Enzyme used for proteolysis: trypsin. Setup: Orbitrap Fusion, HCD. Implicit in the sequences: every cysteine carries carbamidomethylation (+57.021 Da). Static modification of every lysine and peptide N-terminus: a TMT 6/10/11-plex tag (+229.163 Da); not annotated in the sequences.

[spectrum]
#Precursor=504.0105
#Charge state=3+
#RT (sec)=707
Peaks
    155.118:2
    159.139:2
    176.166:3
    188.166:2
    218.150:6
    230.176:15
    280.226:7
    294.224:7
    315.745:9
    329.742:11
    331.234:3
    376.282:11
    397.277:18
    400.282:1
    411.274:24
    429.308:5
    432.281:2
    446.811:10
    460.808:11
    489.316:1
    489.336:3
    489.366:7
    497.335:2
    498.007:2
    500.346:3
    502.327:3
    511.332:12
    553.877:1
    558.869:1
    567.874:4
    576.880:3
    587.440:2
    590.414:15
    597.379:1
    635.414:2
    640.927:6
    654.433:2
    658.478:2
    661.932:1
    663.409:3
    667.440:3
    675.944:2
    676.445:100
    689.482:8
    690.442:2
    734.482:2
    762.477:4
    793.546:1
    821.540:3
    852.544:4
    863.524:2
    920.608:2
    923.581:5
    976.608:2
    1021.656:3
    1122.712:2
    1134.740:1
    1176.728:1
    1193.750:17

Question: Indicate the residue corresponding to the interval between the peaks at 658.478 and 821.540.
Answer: A gap of 163.062 fits tyrosine (Y), residue mass 163.063.

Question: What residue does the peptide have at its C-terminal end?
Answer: Lysine (K).

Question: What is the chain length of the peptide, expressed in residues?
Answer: 7 amino acid residues.

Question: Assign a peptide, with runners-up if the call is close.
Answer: KAYVTLK
Conf.: very high

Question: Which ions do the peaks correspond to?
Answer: b1^2 at 294.224; b2^2 at 329.742; y1 at 376.282; b3^2 at 411.274; b4^2 at 460.808; y2 at 489.366; parent-18^3 at 498.007; b5-18^2 at 502.327; b5^2 at 511.332; b6-18^2 at 558.869; b6^2 at 567.874; b1 at 587.440; y3 at 590.414; b2 at 658.478; y4 at 689.482; a3 at 793.546; b3 at 821.540; y5 at 852.544; b4 at 920.608; y6 at 923.581; b5 at 1021.656; b6 at 1134.740